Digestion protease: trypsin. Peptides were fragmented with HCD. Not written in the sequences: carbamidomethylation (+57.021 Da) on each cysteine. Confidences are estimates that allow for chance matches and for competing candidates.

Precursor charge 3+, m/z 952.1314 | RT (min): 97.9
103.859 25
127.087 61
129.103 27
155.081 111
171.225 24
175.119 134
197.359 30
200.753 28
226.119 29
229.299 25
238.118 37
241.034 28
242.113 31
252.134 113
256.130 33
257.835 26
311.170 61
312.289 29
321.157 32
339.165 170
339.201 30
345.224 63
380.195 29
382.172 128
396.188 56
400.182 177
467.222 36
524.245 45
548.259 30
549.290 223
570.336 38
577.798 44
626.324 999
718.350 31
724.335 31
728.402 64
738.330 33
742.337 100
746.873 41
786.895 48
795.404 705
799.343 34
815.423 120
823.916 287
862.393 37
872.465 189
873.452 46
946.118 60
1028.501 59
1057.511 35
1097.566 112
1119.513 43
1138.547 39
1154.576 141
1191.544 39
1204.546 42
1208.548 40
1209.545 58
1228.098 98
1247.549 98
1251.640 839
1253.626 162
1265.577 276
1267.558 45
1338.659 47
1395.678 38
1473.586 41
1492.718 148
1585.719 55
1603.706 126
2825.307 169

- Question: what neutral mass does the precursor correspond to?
  The value is 2853.372 Da, the product of (m/z − 1.00728) and 3.

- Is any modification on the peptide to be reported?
  No modifications to list.

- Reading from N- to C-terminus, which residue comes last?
  Arginine, symbol R.

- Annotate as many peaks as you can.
  175.12 [y1 +R], 345.22 [y3 +GI], 570.34 [y5 +PQ], 728.40 [y7 +TG], 815.42 [y8 +S], 872.47 [y9 +G], 1097.57 [y11 +PQ], 549.29 [y11^2], 1154.58 [y12 +G], 577.80 [y12^2], 1251.64 [y13 +P], 626.32 [y13^2], 1338.66 [y14 +S], 1395.68 [y15 +G], 746.87 [y16^2 +P], 795.40 [y17^2 +P], 823.92 [y18^2 +G], 1028.50 [y23^2], 1228.10 [y28^2], 155.08 [b2 +GP], 256.13 [b3 +T], 400.18 [b5 +GS], 742.34 [b9], 799.34 [b10 +G], 1208.55 [b15], 1265.58 [b16 +G], 1603.71 [b20], 786.90 [y17-NH3^2], 238.12 [b3-H2O], 382.17 [b5-H2O], 724.34 [b9-H2O], 1119.51 [b14-H2O], 1247.55 [b16-H2O], 1585.72 [b20-H2O], 127.09 [a2], 946.12 [precursor-H2O^3], 226.12 [internal PQ], 242.11 [internal GSP], 252.13 [internal GPP], 339.17 [internal SGPP], 380.20 [internal PGPQ], 396.19 [internal PGSPG], 467.22 [internal PPGSAG], 524.25 [internal PGPQGS], 1209.55 [b15 iso1]

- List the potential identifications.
  * GPTGSPGTSGPPGSAGPPGSPGPQGSTGPQGIR (99%)

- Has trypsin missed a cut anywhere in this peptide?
  No site was missed.

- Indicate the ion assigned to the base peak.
  The ion observed at m/z 626.324 is y13^2. It represents the last 13 residues (PGPQGSTGPQGIR), charge 2+.

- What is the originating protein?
  Collagen alpha-2(V) chain (COL5A2, P05997), residues 432 to 464.